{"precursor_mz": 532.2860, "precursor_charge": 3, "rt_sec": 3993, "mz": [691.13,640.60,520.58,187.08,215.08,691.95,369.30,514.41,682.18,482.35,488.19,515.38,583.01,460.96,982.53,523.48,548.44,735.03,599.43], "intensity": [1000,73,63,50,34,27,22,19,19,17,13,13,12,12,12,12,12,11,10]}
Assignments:
  187.08 a2
  215.08 b2
  369.30 y3
  640.60 y11^2
  691.13 y12^2
Top hit: DVTDEDIVLILGHR [90%]
Theoretical neutral mass: 1593.8362 Da; Residues the ladder does not order: D1-V2, D4-L11, G12-R14

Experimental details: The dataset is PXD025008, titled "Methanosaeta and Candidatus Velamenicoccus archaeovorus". Recorded for this sample: run type: fraction series; organism: Methanosaeta and Candidatus Velamenicoccus archaeovorus (enrichment culture); material: cells; medium: methanogenic medium with limonene as carbon source; fraction: gel slice 10. Enzymatic digestion was performed using trypsin. MS2 spectra: CID, acquired on LTQ Orbitrap Velos. Fragment masses are of low resolution, good to about 0.5 m/z.